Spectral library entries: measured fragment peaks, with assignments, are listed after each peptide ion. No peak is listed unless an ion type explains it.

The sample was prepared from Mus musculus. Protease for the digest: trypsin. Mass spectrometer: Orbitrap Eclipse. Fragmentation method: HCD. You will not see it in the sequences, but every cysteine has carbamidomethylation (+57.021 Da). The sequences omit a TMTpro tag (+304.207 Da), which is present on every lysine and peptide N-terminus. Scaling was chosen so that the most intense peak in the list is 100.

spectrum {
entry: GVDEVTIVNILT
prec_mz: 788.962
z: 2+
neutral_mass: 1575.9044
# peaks
(887.479, 100) b6-H2O+;
(705.374, 94) b4+;
(905.490, 83) b6+;
(804.443, 52) b5+;
(576.331, 34) b3+;
(1018.573, 22) b7+;
(1000.564, 22) b7-H2O+;
(214.118, 19) internal VN;
(461.304, 16) b2+;
(305.214, 13) whole tag;
(1231.687, 12) b9+;
(215.139, 10) y2-H2O+;
(677.380, 10) a4+;
(1117.638, 9) b8+;
(362.235, 8) b1+;
(200.139, 8) internal NI-CO;
(776.448, 7) a5+;
(228.134, 6) internal NI
}
Probability: 0.99

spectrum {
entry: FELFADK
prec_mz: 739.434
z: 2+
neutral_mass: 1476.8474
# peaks
(451.320, 100) y1+;
(694.409, 64) b3+;
(581.325, 51) b2+;
(305.215, 48) whole tag;
(452.283, 38) b1+;
(841.476, 37) b4+;
(784.453, 23) y4+;
(1026.580, 21) y6+;
(637.383, 20) y3+;
(912.515, 20) b5+;
(897.533, 19) y5+;
(120.081, 16) immonium F;
(566.348, 14) y2+
}
Probability: 0.99